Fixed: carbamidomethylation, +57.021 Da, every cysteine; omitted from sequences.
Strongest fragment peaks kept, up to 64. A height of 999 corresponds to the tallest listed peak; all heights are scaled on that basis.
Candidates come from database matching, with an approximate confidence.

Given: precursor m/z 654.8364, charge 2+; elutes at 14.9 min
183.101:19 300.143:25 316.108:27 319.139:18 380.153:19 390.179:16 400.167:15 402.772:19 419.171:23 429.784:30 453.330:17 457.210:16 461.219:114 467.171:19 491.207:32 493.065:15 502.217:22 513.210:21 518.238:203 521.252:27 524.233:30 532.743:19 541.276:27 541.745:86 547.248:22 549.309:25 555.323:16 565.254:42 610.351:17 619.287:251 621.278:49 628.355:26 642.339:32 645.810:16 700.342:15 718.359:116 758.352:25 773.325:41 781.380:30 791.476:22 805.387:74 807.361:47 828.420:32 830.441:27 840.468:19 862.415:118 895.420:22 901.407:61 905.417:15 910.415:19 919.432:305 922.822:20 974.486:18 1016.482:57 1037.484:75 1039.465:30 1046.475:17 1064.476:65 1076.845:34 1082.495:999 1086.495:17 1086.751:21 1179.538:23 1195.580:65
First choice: IIYGGSVTGAT[Dehydrated]CK (high, 90%)
Molecular formula: C57H93N15O18S
Matched intensity: 65%
Bonds covered: 10 of 12
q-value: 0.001
Taxon: Homo sapiens
Neutral mass: 1307.658 Da
Residues the ladder does not order: T11-K13
Ions assigned: 390.179 -> y3, 461.219 -> y4, 518.238 -> y5, 532.743 -> y11-H2O++, 541.745 -> y11++, 619.287 -> y6, 700.342 -> y7-H2O, 718.359 -> y7, 805.387 -> y8, 830.441 -> b9-H2O, 862.415 -> y9, 919.432 -> y10, 1064.476 -> y11-H2O, 1082.495 -> y11, 1195.580 -> y12

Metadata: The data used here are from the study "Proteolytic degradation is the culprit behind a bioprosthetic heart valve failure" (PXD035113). Taxon: Homo sapiens. Proteolysis: trypsin. These spectra were measured on maXis.